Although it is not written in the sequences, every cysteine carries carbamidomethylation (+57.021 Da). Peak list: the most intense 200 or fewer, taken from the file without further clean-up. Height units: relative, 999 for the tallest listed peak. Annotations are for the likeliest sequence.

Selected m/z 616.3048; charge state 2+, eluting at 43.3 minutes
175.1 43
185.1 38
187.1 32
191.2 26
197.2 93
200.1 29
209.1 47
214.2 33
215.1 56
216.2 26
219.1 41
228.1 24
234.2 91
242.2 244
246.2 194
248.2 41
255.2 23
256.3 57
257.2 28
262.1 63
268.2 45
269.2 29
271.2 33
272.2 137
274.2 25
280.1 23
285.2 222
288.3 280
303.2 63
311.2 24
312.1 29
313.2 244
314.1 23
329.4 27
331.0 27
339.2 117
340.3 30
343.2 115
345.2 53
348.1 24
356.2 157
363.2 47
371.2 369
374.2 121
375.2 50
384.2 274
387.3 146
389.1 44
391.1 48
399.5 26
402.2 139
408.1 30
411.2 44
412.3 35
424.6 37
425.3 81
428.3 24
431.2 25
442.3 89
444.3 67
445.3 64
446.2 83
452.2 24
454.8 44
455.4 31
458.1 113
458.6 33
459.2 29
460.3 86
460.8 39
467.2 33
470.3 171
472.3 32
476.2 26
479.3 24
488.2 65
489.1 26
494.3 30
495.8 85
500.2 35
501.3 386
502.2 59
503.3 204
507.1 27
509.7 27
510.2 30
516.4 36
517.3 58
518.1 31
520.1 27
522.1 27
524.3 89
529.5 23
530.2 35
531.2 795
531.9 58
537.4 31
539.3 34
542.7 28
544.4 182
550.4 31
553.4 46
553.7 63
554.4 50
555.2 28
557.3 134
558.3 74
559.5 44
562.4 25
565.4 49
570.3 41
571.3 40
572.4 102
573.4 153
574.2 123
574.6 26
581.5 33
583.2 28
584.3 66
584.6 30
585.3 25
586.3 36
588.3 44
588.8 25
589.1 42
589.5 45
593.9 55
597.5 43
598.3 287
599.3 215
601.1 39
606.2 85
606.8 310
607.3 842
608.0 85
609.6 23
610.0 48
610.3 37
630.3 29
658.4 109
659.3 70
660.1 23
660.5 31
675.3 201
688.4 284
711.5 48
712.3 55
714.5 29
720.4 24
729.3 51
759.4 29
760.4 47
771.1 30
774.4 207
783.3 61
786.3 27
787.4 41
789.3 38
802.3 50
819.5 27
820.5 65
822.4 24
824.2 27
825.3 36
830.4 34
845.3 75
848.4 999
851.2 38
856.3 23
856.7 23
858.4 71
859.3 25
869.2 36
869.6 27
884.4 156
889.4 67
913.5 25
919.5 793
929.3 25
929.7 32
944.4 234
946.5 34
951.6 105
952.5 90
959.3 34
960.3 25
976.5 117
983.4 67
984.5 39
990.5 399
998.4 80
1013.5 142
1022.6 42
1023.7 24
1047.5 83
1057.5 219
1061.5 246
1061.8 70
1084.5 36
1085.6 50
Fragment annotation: y1 175.1; y2 288.3; y3 387.3; y5 573.4; y6 688.4; y7 848.4; y8 919.5; y8++ 460.3; y9 990.5; y9++ 495.8; y10 1061.5; y10++ 531.2; b3 242.2; b4 313.2; b5 384.2; b6 544.4; b8 774.4; b10 944.4; b11 1057.5; y7-H2O 830.4; a3 214.2; a4 285.2; a5 356.2; precursor-H2O++ 607.3
Ranked matches:
1. AVAAACDDAVIR - 99%
Modified residues: only the fixed ones
Bond coverage: 10 of 11
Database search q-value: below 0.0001
Precursor neutral mass: 1230.595 Da
Residues the ladder does not order: A1-V2

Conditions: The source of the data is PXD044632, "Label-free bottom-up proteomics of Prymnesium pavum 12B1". The sample was obtained from Prymnesium parvum. Recorded for this sample: strain: 12B1; material: lyophilized cell pellet; extract: tryptic peptides (urea/SDS lysate). Cleavage enzyme: trypsin. Setup: Orbitrap Fusion, CID. Fragments were measured at unit resolution, so match them within 0.5 m/z.